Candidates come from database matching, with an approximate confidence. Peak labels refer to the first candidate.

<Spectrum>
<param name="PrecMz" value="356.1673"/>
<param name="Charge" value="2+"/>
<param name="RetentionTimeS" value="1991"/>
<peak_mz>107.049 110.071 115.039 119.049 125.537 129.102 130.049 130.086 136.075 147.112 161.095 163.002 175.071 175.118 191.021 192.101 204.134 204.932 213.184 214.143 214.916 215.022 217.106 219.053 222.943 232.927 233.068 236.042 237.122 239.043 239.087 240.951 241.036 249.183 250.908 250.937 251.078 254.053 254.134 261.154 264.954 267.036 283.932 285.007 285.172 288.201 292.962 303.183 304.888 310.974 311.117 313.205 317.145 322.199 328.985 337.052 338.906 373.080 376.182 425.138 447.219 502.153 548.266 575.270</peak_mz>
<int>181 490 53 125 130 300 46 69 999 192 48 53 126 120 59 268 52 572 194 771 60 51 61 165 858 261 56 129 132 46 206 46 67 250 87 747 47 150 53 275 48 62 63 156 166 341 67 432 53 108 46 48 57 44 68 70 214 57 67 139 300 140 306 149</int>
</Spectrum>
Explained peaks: 129.102 -> y1-H2O+, 130.086 -> y1-NH3+, 136.075 -> immonium Y, 147.112 -> y1+, 204.134 -> y2+, 237.122 -> a2+, 261.154 -> y3+, 376.182 -> y4+, 447.219 -> y5+, 548.266 -> y6+
Top candidate: YTADGGK (very high, 99%)
Formula: C30H46N8O12 | Theoretical neutral mass: 710.3235 Da | Bond coverage: 6 of 6 | Source protein: Lipocalin-1 (LCN1, P31025)

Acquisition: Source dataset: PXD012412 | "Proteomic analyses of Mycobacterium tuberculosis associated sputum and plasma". Species listed for the study: Mycobacterium tuberculosis and Homo sapiens. Sample conditions: extract: FASP tryptic digest. Proteolytic enzyme: trypsin. How were the spectra acquired? On Q Exactive, using HCD.